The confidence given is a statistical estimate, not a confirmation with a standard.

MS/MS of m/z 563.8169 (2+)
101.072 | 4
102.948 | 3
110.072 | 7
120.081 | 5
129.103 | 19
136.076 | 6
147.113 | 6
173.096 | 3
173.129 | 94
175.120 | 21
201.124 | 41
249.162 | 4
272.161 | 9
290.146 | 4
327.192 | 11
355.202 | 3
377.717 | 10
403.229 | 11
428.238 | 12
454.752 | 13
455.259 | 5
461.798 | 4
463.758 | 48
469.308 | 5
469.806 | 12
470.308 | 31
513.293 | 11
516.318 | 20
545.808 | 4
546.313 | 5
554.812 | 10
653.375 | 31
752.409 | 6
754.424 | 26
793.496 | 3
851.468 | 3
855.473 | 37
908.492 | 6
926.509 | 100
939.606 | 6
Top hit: TVATTHLLDR
ID confidence: 99%
Alternative assignments: -
Mods: none; Molecular formula: C48H83N15O16; Theoretical neutral mass: 1125.6142 Da; Share of listed intensity explained: 80%; Bond coverage: 9 of 9; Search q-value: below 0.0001; Precursor neutral mass: 1125.619 Da; Order taken from the database: none
Interpreted peaks: immonium H 110.07, a(2) 173.13, y(1) 175.12, b(2) 201.12, b(3) 272.16, y(2) 290.15, y(5)++ 327.19, b(4)-H2O 355.20, y(6)++ 377.72, y(3) 403.23, y(7)++ 428.24, y(8)-H2O++ 454.75, y(8)++ 463.76, y(9)++ 513.29, y(4) 516.32, prec-H2O++ 554.81, y(5) 653.38, y(6) 754.42, y(7) 855.47, y(8)-H2O 908.49, y(8) 926.51

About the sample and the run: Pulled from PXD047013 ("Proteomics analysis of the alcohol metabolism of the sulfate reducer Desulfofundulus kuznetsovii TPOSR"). Origin (species): Desulfofundulus sp. TPOSR. Recorded for this sample: strain: TPOSR (DSM 110707); genome: GCF_011393055.1; material: cells; treatment: lactate (20 mM) as electron donor; time: mid-exponential phase. Enzymatic digestion was performed using trypsin. The instrument in this experiment was Orbitrap Exploris 480; ions were fragmented by HCD.